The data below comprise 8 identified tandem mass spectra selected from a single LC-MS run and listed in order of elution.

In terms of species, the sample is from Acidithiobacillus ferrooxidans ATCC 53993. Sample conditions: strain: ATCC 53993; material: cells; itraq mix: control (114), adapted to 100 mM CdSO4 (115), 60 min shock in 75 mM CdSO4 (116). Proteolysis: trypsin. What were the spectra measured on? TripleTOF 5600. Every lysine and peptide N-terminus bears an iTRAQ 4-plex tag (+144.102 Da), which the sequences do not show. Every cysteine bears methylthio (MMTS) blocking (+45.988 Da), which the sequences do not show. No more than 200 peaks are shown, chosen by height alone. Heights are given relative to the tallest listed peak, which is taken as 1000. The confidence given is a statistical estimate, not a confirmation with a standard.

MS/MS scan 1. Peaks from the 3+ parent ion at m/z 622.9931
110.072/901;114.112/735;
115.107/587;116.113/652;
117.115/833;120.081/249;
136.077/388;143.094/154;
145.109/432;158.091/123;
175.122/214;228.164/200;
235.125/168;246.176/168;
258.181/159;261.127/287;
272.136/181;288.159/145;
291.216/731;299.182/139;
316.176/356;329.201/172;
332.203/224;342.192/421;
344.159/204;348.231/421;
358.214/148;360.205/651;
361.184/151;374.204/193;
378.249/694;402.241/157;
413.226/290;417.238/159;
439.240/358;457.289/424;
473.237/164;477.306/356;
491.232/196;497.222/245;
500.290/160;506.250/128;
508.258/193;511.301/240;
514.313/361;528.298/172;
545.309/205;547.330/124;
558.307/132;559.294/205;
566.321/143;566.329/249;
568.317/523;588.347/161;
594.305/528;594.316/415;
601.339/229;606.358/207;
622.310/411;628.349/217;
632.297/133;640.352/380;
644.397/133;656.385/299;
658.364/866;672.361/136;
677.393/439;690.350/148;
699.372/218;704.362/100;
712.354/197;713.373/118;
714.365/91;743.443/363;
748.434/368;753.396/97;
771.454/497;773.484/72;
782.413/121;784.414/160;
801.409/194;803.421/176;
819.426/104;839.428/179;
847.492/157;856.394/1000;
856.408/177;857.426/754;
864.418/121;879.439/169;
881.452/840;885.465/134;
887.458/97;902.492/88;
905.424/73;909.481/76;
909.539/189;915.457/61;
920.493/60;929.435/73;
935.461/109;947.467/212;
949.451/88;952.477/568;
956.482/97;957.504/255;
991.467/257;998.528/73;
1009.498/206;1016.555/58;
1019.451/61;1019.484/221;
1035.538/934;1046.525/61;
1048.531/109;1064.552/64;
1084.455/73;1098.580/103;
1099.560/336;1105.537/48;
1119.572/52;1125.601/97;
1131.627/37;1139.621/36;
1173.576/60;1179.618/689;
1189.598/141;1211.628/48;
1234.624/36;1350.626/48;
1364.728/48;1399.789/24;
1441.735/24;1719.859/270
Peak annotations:
y1 +K	291.216
y2 +S	378.249
y3 +V	477.306
y4 +E	606.358
y5 +A	677.393
y6 +A	748.434
y7 +V	847.492
y9 +DY	1125.601
b3 +GGT	360.205
b5 +PH	594.316
b7 +FD	856.408
b8 +Y	1019.484
b10 +VA	1189.598
y4-H2O	588.347
b3-H2O	342.192
b4-H2O	439.240
a3	332.203
a5	566.321
Imm-H	110.072
Imm-F	120.081
Imm-Y	136.077
tag ion	145.109
tag reporter	114.112
tag reporter	115.107
tag reporter	116.113
tag reporter	117.115
First choice: GGTPHFDYVAAEVSK with an M+1 precursor
Assignment confidence: 0.90
Alternative assignments: none in contention

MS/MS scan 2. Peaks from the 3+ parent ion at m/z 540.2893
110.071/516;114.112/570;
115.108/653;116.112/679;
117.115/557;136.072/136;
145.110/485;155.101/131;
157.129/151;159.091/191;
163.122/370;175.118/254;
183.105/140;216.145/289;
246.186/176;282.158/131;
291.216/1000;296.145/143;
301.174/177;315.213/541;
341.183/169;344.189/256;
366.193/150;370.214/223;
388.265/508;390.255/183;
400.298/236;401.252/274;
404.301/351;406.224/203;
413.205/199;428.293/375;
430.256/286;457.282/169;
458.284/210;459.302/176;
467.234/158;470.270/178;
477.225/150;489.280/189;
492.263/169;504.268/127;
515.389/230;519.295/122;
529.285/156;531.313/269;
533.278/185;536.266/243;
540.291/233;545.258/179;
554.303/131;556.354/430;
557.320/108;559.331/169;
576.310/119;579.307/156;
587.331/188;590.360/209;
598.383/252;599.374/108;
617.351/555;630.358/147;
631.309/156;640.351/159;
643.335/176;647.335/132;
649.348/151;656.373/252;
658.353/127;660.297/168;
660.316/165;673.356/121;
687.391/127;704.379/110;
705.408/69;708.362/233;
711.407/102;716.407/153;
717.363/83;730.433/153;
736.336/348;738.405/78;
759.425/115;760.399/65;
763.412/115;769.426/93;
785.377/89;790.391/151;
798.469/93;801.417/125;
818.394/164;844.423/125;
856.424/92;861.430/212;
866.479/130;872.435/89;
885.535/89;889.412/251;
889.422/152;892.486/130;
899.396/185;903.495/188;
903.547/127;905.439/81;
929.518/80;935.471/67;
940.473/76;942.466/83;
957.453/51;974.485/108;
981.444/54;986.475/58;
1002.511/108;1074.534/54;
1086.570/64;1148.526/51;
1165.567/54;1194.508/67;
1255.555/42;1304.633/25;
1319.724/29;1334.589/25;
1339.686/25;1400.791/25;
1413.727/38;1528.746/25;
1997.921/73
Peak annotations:
y1 +R	175.118
y4 +ESL	504.268
y5 +L	617.351
y6 +L	730.433
y7++ +A	401.252
b4	660.316
b7 +ASA	889.412
b8 +L	1002.511
y10-NH3++	529.285
tag ion	145.110
tag reporter	114.112
tag reporter	115.108
tag reporter	116.112
tag reporter	117.115
First choice: DREDASALLESLR
Assignment confidence: 0.90
Alternative assignments: none in contention

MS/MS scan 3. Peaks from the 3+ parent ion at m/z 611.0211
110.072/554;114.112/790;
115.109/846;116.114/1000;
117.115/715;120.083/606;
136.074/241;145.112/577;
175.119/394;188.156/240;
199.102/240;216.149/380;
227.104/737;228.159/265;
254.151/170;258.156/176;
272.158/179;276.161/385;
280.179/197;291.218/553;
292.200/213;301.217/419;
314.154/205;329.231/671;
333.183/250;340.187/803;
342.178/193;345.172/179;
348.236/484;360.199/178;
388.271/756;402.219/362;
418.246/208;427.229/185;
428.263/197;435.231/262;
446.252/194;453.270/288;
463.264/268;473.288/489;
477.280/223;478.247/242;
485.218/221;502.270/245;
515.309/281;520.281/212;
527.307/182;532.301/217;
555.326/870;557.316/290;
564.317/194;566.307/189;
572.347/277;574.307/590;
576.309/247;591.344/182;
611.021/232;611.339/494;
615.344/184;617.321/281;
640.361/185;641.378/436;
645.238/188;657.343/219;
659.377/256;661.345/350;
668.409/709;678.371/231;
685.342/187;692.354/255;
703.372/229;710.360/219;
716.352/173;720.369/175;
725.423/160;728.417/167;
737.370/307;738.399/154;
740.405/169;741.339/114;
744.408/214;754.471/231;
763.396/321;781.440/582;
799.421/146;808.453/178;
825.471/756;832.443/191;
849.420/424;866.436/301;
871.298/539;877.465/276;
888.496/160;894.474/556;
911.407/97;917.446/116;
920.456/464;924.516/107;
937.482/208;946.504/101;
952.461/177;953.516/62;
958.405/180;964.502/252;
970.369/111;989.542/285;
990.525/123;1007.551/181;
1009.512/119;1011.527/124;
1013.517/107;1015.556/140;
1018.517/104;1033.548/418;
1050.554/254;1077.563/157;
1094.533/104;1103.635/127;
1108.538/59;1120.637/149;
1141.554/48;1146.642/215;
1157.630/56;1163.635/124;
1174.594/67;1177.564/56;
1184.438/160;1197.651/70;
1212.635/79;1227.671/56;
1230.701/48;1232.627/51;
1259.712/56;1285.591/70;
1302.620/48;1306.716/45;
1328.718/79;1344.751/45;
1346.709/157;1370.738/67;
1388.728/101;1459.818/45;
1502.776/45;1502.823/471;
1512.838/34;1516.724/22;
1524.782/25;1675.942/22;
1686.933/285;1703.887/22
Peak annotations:
y1 +R	175.119
y4 +PYR	591.344
y5 +S	678.371
y7 +ST	866.436
y8 +A	937.482
y9 +L	1050.554
y10 +I	1163.635
y13 +PEL	1502.823
y14++ +L	808.453
b1 +A	216.149
b2 +L	329.231
b4 +PE	555.326
b5 +L	668.409
y4-NH3	574.307
y5-NH3	661.345
y7-NH3	849.420
y8-NH3	920.456
y9-NH3	1033.548
y10-NH3	1146.642
y11-NH3	1259.712
y12-NH3	1388.728
p+++	611.021
LPE internal	340.187
LPEL internal	453.270
Imm-Y	136.074
tag reporter	114.112
tag reporter	115.109
tag reporter	116.114
tag reporter	117.115
First choice: ALPELILASTSPYRR
Assignment confidence: 0.99
Alternative assignments: none in contention

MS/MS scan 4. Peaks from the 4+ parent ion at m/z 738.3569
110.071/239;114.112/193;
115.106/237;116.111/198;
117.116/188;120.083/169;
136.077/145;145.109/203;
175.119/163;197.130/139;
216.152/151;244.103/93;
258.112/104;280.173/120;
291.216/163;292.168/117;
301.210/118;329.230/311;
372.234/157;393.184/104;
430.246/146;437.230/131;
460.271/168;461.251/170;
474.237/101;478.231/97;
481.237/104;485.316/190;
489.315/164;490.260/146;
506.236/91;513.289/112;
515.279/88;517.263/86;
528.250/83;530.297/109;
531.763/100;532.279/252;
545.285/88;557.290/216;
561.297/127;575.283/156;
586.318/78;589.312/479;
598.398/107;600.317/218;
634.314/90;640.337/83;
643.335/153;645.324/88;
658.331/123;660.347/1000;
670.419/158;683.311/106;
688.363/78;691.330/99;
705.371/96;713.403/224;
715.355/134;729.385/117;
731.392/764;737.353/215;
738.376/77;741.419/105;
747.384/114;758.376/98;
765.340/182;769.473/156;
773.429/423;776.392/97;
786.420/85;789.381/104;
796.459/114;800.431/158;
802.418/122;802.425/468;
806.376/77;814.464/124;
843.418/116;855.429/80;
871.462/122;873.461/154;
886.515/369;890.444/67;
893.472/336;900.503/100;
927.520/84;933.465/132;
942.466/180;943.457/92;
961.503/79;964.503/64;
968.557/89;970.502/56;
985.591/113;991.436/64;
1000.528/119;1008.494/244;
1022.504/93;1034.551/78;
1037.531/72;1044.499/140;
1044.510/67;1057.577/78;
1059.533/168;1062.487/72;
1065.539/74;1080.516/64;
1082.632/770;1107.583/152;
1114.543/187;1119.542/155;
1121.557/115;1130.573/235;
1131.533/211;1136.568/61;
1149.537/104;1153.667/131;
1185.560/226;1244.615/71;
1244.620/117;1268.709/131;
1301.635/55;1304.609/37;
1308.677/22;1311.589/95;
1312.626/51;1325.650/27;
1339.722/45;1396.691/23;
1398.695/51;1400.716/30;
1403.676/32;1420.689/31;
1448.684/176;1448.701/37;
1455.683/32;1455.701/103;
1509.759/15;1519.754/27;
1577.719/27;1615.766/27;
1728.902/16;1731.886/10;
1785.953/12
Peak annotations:
y1 +R	175.119
y4 +YVY	600.317
y5 +D	715.355
y6 +Q	843.418
y7 +V	942.466
y10 +AGD	1185.560
y12 +FA	1403.676
b7	789.381
b8 +T	890.444
b9++ +A	481.237
b10++ +T	531.763
b11 +S	1149.537
b11++	575.283
b14 +IEG	1448.684
y19-NH3++	1022.504
b9-H2O	943.457
b10-H2O	1044.499
b11-H2O	1131.533
b12-H2O	1244.620
a11	1121.557
Imm-F	120.083
Imm-Y	136.077
tag ion	145.109
tag reporter	114.112
tag reporter	115.106
tag reporter	116.111
tag reporter	117.116
First choice: GGRDGMATATSIEGVFAAGDVQDYVYR
Assignment confidence: 0.90
Alternative assignments: none in contention

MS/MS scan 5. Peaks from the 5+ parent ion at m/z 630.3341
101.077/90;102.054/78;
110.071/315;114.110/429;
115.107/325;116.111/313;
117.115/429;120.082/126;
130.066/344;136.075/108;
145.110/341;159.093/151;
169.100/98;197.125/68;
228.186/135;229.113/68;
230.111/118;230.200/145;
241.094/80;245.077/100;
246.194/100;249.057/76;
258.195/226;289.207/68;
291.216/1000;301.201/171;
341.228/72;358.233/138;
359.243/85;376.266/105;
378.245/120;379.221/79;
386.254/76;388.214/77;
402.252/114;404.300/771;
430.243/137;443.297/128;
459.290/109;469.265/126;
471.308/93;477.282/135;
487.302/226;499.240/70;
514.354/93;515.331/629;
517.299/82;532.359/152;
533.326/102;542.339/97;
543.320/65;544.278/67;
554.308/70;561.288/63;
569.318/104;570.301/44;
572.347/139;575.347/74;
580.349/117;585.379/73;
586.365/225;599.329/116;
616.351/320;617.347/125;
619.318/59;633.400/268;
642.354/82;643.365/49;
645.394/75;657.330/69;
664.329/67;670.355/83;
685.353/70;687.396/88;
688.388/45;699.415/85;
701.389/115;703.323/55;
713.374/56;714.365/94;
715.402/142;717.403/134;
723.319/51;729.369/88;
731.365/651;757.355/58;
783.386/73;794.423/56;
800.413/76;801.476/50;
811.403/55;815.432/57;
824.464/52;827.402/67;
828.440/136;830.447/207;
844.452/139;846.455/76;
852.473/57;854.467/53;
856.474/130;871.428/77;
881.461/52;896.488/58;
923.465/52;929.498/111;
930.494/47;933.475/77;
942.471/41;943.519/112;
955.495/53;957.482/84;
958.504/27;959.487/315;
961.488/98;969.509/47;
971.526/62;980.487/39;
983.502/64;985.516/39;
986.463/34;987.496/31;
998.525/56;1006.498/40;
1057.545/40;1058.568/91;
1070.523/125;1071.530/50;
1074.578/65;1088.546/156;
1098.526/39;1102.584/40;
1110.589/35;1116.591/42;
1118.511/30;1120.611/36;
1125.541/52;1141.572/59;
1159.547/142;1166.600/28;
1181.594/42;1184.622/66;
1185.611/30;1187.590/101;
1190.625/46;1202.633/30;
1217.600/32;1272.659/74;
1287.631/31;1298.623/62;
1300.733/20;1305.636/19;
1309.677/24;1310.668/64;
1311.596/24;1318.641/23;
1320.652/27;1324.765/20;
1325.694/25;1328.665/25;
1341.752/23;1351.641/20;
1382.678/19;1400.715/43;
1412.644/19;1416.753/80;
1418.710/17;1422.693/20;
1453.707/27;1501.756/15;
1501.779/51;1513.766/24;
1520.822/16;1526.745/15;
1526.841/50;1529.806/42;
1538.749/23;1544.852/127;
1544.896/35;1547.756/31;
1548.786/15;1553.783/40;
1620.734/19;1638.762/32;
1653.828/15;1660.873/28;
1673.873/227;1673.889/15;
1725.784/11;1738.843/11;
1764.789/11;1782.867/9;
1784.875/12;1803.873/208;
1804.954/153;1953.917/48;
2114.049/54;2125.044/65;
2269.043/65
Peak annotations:
y1 +K	291.216
y2 +L	404.300
y3 +Q	532.359
y4 +T	633.400
b1 +I	258.195
b2 +T	359.243
b3 +Q	487.302
b4 +E	616.351
b5 +D	731.365
b6 +L	844.452
b7 +D	959.487
b8 +E	1088.546
b9 +A	1159.547
b10 +L	1272.659
b11 +K	1544.852
b12 +E	1673.873
b13 +M	1804.954
y3-NH3	515.331
y5-NH3++	358.233
y8-NH3	1102.584
y10-H2O	1325.694
y11-NH3++	729.369
y13-H2O++	929.498
b2-H2O	341.228
b4-NH3	599.329
b5-H2O	713.374
b7-NH3	942.471
b8-H2O	1070.523
b9-H2O	1141.572
b11-H2O	1526.841
b12-H2O++	828.440
b15-NH3++	1006.498
b16-H2O	2125.044
a1	230.200
ED internal	245.077
KE internal	402.252
Imm-E	102.054
Imm-H	110.071
Imm-W	159.093
tag ion	145.110
tag reporter	114.110
tag reporter	115.107
tag reporter	116.111
tag reporter	117.115
b8-H2O isotope	1071.530
First choice: ITQEDLDEALKEMHSNWSVTQLK
Assignment confidence: 0.99
Alternative assignments: none in contention

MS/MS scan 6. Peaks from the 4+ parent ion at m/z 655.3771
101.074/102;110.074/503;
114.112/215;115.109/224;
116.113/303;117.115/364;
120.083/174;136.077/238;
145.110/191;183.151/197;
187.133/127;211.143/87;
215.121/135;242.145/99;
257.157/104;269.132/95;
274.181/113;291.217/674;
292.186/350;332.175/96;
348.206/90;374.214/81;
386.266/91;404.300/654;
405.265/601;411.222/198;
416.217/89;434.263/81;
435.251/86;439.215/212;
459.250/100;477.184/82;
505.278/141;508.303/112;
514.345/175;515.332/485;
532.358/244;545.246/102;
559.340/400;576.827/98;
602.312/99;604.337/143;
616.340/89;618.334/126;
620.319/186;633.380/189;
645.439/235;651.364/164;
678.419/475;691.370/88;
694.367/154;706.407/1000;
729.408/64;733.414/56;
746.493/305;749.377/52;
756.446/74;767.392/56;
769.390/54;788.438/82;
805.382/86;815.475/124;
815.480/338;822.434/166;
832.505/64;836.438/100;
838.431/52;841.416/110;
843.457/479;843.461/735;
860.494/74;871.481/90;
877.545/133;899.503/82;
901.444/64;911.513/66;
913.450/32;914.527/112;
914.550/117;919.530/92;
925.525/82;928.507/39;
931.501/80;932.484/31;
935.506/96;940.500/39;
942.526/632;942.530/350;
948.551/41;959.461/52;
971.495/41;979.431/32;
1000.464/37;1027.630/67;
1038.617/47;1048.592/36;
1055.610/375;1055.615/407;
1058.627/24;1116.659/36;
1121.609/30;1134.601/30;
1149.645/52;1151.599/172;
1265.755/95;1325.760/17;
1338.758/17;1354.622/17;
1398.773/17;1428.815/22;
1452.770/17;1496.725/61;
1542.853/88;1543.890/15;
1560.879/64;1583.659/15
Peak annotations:
y1 +K	291.217
y2 +L	404.300
y3 +Q	532.358
y4 +L	645.439
y5 +T	746.493
y6 +M	877.545
y7 +A	948.551
b2 +FL	405.265
b4 +PG	559.340
b5 +F	706.407
b6 +H	843.461
b7 +V	942.530
b8 +L	1055.615
b9++ +P	576.827
b10 +I	1265.755
b10++	633.380
b11 +Y	1428.815
b13 +GG	1542.853
b15++ +QA	871.481
y3-H2O	514.345
y3-NH3	515.332
y6-NH3	860.494
y8-H2O	1058.627
b16-NH3++	928.507
a6	815.475
LP-CO internal	183.151
LP internal	211.143
PGFHVL internal	651.364
Imm-H	110.074
Imm-F	120.083
Imm-Y	136.077
tag ion	145.110
tag reporter	114.112
tag reporter	115.109
tag reporter	116.113
tag reporter	117.115
First choice: FLPGFHVLPIYGGQAMTLQLK
Assignment confidence: 0.99
Alternative assignments: none in contention

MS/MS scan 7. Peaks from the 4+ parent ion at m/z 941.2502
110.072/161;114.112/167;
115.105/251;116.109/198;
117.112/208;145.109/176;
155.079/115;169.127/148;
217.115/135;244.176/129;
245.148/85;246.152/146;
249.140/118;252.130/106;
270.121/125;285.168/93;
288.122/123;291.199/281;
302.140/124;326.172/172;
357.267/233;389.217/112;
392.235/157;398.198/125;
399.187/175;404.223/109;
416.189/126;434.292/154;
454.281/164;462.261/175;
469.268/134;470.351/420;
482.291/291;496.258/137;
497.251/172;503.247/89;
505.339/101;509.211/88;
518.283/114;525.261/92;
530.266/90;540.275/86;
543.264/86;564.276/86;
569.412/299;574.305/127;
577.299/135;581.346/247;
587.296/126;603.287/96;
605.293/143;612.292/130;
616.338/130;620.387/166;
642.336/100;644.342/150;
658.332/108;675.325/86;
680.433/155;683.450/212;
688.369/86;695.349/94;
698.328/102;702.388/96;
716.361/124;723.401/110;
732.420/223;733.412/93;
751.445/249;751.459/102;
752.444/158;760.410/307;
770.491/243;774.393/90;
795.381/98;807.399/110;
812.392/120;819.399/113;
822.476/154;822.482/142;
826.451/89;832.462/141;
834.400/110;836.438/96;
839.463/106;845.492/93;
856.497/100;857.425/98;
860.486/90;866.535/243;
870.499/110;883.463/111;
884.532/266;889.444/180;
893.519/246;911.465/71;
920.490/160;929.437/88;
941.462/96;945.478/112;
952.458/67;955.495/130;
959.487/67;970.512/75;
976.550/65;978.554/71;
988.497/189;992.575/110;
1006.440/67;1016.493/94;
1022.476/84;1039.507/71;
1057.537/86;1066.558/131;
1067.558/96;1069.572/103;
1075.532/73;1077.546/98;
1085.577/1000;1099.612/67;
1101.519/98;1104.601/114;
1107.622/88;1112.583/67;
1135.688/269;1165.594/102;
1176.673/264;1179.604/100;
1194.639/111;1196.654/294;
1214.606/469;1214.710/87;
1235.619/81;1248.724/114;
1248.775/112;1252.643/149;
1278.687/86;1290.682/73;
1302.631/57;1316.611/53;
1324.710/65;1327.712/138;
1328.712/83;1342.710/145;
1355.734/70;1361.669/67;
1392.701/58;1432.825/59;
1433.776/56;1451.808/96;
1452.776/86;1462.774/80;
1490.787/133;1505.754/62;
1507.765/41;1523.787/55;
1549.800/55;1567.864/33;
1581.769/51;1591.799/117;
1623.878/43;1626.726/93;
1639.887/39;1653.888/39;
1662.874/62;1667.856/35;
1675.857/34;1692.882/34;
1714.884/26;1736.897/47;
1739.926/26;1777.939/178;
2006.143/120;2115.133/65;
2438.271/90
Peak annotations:
y2 +AR	246.152
y6	760.410
y7 +E	889.444
y9 +PV	1085.577
y10 +E	1214.606
y11 +I	1327.712
y12 +Y	1490.787
y13 +T	1591.799
y14 +A	1662.874
y18++	1039.507
b1 +V	244.176
b2 +I	357.267
b3 +L	470.351
b4 +V	569.412
b5 +N	683.450
b6 +S	770.491
b7 +N	884.532
y8-H2O	970.512
b7-H2O	866.535
b11-H2O	1248.724
b15-NH3	1667.856
EPV internal	326.172
WQT internal	416.189
YIEP internal	503.247
tag ion	145.109
tag reporter	114.112
tag reporter	115.105
tag reporter	116.109
tag reporter	117.112
y11 isotope	1328.712
First choice: VILVNSNPATIMTDAQTADATYIEPVEWQTVAR
Assignment confidence: 0.90
Alternative assignments: none in contention

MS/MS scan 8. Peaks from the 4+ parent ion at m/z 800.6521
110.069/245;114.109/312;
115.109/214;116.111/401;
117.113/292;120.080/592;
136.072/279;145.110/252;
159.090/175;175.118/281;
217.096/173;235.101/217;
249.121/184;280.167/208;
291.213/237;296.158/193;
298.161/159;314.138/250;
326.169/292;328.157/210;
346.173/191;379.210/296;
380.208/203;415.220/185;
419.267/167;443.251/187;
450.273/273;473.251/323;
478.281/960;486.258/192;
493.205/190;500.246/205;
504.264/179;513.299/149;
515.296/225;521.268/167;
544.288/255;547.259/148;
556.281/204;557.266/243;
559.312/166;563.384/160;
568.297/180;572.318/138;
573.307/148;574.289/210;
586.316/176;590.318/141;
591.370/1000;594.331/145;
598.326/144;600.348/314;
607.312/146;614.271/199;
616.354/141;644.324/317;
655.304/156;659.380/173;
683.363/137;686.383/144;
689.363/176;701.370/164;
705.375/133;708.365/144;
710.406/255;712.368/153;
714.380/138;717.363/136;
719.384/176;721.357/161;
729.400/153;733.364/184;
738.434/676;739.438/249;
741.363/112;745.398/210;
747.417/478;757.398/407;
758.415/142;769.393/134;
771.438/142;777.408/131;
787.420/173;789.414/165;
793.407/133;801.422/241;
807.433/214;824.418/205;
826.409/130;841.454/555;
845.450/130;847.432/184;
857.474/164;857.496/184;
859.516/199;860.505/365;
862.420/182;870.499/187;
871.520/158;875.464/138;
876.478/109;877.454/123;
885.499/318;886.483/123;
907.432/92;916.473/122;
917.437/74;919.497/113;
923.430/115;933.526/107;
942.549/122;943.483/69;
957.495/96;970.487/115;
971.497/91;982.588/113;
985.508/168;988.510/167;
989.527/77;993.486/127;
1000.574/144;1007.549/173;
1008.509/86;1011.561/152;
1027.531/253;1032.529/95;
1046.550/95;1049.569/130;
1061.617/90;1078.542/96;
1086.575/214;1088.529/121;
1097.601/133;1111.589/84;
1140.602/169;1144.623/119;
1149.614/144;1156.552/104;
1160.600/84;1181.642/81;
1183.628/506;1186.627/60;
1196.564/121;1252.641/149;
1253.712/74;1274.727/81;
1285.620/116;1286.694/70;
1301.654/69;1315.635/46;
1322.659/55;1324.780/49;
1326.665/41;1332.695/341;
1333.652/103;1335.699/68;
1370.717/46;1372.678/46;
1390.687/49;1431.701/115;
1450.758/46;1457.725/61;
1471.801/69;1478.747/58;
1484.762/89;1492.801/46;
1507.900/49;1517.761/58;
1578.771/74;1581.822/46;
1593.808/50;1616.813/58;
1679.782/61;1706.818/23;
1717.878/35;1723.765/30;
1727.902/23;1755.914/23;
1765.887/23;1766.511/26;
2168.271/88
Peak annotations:
y1 +R	175.118
y5	644.324
y6 +L	757.398
y7 +I	870.499
y9 +SE	1086.575
y10 +P	1183.628
y12 +VC	1431.701
y13 +F	1578.771
y14 +T	1679.782
b2 +YA	379.210
b3 +V	478.281
b4 +L	591.370
b5 +F	738.434
b6 +F	885.499
PSE internal	314.138
SEIL internal	443.251
PLDFT internal	574.289
PLDFTF internal	721.357
Imm-H	110.069
Imm-F	120.080
tag ion	145.110
tag reporter	114.109
tag reporter	115.109
tag reporter	116.111
tag reporter	117.113
b5 isotope	739.438
First choice: YAVLFFYPLDFTFVCPSEILAFNHR
Assignment confidence: 0.90
Alternative assignments: none in contention